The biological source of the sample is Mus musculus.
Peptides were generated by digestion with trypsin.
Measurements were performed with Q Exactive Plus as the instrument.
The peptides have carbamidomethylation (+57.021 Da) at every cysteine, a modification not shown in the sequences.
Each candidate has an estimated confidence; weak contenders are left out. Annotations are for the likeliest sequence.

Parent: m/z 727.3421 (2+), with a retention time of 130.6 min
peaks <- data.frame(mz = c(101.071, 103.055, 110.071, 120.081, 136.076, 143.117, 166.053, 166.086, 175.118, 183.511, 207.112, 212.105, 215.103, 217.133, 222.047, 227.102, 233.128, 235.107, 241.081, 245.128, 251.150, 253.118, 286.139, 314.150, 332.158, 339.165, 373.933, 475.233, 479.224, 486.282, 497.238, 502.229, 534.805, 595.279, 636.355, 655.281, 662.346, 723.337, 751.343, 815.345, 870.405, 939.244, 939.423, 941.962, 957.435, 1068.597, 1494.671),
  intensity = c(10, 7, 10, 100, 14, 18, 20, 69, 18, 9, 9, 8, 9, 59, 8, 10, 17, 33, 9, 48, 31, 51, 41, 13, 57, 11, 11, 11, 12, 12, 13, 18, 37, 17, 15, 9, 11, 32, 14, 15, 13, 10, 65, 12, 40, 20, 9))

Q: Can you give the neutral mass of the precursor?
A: M = (m/z − 1.00728) × 2 = 1452.670 Da.

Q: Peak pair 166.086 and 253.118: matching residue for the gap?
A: With a residue mass of 87.032, serine (S) matches the gap of 87.032.

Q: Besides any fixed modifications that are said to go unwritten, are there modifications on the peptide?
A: No, nothing to report.

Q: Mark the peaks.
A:
ion	m/z
immonium Q	101.07
immonium H	110.07
immonium F	120.08
y1+	166.09
int(PF-CO)	217.13
y2-H2O+	235.11
int(PF)	245.13
b2+	251.15
y2+	253.12
int(FSP-H2O)	314.15
int(FSP)	332.16
b8++	479.22
y4+	497.24
b5+	595.28
b6+	723.34
b7+	870.41
b8-H2O+	939.42
b8+	957.44

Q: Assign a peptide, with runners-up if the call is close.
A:
1. LHTQDQFSPFSF | firm

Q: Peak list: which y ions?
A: y1, y2 and y4.

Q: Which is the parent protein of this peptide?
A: Methylcrotonoyl-CoA carboxylase subunit alpha, mitochondrial (Mccc1, Q99MR8), residues 524 to 535.

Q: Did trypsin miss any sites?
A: There are none.

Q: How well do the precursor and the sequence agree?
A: By calculation the m/z is 727.3410, which means an error of +1.6 ppm.